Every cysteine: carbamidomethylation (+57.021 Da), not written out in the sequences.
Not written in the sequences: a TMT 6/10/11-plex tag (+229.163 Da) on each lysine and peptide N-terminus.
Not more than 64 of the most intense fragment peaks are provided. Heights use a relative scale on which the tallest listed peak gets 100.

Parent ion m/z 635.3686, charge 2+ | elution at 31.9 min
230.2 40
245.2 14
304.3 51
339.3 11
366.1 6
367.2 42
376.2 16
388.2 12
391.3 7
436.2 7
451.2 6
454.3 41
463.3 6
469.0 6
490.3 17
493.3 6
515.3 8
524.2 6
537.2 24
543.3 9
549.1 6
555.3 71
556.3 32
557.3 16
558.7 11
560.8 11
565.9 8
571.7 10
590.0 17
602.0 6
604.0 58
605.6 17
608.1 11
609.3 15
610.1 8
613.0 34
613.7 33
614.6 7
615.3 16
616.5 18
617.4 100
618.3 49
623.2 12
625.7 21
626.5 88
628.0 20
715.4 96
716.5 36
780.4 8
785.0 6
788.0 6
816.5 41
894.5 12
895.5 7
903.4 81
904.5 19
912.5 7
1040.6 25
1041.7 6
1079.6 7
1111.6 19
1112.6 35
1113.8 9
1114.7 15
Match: HSTPQNK
P(correct): 99%
Other possibilities: none
Mods: only the fixed ones
Chemical formula: C49[13C]8H94N14[15N]2O16
Calculated monoisotopic mass: 1268.7243 Da
Backbone bonds with an ion: 5 of 6
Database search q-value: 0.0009
Source protein: Deoxynucleotidyltransferase terminal-interacting protein 2 (DNTTIP2, Q5QJE6)
Residues: 339-345
Species: Homo sapiens
Neutral mass: 1268.723 Da
Residues whose order the peaks leave open: P4-Q5
Identified fragments:
715.4 → y4
626.5 → prec-H2O++
903.4 → y6
555.3 → b3
367.2 → b1
816.5 → y5
454.3 → b2
716.5 → y4 iso1
556.3 → b3 iso1
904.5 → y6 iso1
490.3 → y2
376.2 → y1
894.5 → b6
339.3 → a1
780.4 → b5
436.2 → b2-H2O
895.5 → b6 iso1

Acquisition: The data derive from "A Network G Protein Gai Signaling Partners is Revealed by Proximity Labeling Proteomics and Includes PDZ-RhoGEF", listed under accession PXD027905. The sample was obtained from Homo sapiens. Reduction with DTT, chloroacetamide alkylation, trypsin digestion, C18 desalting, TMT10plex labeling, pooled, high-pH reversed-phase fractionation into 8 fractions; nano-LC C18 50 cm, Orbitrap Fusion, multinotch SPS-MS3 quantitation. Proteins were subjected to digestion with trypsin. MS2 spectra: CID, acquired on Orbitrap Fusion. The fragment scans are low resolution (about ±0.5 m/z).